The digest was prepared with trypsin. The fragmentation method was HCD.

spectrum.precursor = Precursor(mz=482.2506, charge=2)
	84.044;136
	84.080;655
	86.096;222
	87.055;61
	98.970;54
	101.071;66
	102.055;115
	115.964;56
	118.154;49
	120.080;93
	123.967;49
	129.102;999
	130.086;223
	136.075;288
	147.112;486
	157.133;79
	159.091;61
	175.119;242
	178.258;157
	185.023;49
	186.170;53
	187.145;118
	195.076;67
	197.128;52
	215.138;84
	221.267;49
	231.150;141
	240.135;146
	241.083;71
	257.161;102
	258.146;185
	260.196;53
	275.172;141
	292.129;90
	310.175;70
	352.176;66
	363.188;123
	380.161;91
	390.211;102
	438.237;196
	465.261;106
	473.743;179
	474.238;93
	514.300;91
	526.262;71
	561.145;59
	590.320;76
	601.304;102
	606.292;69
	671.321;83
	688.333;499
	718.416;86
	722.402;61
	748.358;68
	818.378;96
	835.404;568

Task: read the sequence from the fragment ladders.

A precursor at m/z 482.2506 with charge 2+ means a neutral mass of 962.487 Da.

y series (read from the C-terminus; start 19.018, water plus a proton):
y1 147.112: +128.094 = K
y2 275.172: +128.060 = Q
y3 438.237: +163.065 = Y
y4 601.304: +163.067 = Y
y5 688.333: +87.029 = S
y6 835.404: +147.071 = F
Taking the last y ion from MH+ leaves 128.09 = K

Peptide match KFSYYQK; calc. mass 962.486 Da.

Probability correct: 99%
Explained peaks:
mz,ion
84.044,imm(Q-NH3)
84.080,imm(K-NH3)
101.071,imm(Q)
120.080,imm(F)
129.102,y1-H2O+
130.086,y1-NH3+
136.075,imm(Y)
147.112,y1+
257.161,y2-H2O+
258.146,y2-NH3+
275.172,y2+
438.237,y3+
473.743,prec-NH3++
526.262,b4+
601.304,y4+
671.321,b5-H2O+
688.333,y5+
818.378,y6-NH3+
835.404,y6+